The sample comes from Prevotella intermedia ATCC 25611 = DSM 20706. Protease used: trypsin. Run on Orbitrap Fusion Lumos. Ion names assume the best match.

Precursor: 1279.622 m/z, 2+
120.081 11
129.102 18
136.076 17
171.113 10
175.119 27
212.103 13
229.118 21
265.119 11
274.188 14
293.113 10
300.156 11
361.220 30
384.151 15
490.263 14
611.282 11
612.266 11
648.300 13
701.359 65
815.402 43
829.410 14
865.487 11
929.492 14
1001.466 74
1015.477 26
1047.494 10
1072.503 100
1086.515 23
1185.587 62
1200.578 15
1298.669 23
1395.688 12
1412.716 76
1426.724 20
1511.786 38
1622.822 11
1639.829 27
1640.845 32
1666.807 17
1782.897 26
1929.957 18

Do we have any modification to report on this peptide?
Modified: yes (methylation on E9).

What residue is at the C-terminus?
Arginine, symbol R.

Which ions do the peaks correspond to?
y1 175.119 | y2 274.188 | y3 361.220 | y4 490.263 | y6 701.359 | y7 815.402 | y9 1001.466 | y10 1072.503 | y11 1185.587 | y12 1298.669 | y13 1412.716 | y14 1511.786 | y15 1639.829 | y16 1782.897 | y17 1929.957 | b2 229.118 | y13-NH3 1395.688 | y15-NH3 1622.822 | b7-H2O 611.282 | b7-NH3 612.266 | internal NP 212.103 | Imm-F 120.081 | y15 M+1 1640.845

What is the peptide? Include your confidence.
VETNGGAFE(me)QVNLLAGENPNESVR
Assignment confidence: probable